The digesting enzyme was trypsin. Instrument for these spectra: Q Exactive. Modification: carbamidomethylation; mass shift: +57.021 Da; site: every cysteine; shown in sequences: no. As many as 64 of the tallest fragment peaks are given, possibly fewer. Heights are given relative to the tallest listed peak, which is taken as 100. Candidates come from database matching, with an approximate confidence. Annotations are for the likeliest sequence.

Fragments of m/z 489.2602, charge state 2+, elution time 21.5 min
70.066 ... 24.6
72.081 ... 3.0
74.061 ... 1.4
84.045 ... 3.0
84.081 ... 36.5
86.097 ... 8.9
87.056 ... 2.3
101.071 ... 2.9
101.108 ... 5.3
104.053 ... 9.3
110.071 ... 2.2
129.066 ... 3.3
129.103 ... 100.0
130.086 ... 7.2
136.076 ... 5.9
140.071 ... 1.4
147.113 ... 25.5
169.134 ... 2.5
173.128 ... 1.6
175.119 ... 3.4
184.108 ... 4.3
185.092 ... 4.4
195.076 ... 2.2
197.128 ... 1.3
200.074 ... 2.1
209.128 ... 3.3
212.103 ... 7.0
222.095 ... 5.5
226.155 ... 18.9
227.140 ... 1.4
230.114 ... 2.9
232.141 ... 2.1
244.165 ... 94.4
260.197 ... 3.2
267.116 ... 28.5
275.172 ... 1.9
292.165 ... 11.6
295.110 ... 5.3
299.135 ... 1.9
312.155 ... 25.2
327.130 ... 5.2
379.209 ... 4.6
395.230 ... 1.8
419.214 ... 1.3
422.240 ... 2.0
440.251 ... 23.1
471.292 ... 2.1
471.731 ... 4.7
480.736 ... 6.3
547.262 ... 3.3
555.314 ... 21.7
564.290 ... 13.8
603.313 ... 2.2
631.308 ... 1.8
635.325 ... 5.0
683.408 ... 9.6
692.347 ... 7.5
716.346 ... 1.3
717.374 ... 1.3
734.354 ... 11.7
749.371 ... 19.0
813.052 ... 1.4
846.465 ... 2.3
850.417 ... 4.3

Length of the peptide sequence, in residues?
Length: 8 residues.

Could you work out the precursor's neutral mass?
The calculation (m/z − 1.00728) × 2 returns 976.506 Da.

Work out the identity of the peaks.
m/z 70.066: imm(P)
m/z 72.081: imm(V)
m/z 84.081: imm(K-NH3)
m/z 101.108: imm(K)
m/z 104.053: imm(M)
m/z 129.103: y1-H2O
m/z 130.086: y1-NH3
m/z 136.076: imm(Y)
m/z 147.113: y1
m/z 169.134: internal-PV-CO
m/z 197.128: internal-PV
m/z 226.155: y2-H2O
m/z 227.140: y2-NH3
m/z 244.165: y2
m/z 267.116: a2
m/z 292.165: internal-YK
m/z 295.110: b2
m/z 312.155: internal-PVD
m/z 440.251: y4-H2O
m/z 555.314: y5
m/z 683.408: y6
m/z 716.346: b6-H2O
m/z 734.354: b6
m/z 846.465: y7

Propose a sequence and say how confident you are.
MYKPVDPK
P(correct): 0.99
Probable second peptide in the scan: QTGGAGQFGR, 2+, precursor 489.74. Ions: y1 175.119, b2 230.114, y2 232.141, y3 379.209, y5 564.290, y6 635.325, y7 692.347, y8 749.371, y9 850.417